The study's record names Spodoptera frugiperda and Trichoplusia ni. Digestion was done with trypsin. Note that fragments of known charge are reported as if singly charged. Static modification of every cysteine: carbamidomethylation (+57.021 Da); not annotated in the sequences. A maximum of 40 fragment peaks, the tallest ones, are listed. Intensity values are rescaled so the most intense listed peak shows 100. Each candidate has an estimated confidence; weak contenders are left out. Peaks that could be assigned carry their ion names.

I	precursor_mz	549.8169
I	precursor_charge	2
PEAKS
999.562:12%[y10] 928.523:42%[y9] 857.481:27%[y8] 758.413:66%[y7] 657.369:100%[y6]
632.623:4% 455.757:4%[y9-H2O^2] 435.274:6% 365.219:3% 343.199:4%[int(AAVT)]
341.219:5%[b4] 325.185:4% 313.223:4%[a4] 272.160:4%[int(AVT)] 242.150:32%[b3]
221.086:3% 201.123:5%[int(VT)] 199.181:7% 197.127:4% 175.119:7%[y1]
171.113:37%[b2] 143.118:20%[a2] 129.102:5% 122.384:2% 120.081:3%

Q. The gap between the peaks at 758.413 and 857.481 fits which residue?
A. The observed gap, 99.068, agrees with the residue mass of valine (V), 99.068.

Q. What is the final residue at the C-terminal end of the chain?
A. Arginine, i.e. R.

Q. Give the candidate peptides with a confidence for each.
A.
1) VAAVTPQGVTR	near certain, 99%

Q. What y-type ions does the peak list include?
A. y1, y6, y7, y8, y9 and y10.